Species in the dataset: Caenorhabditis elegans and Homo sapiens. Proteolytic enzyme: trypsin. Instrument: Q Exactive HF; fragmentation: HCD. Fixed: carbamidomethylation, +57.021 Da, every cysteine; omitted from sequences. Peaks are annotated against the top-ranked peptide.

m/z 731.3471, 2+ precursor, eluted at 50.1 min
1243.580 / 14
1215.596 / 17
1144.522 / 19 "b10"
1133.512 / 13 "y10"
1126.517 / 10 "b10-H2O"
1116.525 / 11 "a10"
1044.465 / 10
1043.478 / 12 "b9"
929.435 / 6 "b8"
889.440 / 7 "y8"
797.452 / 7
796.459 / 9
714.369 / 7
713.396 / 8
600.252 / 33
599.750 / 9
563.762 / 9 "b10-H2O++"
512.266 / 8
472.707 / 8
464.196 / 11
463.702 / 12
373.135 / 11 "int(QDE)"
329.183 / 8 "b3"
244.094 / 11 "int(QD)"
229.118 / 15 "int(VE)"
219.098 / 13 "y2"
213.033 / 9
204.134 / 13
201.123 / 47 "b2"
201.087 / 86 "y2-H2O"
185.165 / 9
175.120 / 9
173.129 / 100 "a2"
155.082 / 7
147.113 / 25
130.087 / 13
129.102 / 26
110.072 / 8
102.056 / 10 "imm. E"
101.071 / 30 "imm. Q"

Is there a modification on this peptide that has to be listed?
Nope.

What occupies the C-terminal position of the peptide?
Alanine, i.e. A.

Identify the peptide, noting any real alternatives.
SLQDEERANTVEA (near certain, 99%)

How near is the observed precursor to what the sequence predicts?
Referenced to the computed m/z of 731.3444, the error is +3.6 ppm.

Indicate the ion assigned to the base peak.
The signal at m/z 173.129 corresponds to a2, namely the first 2 residues (SL), charge 1+, minus CO.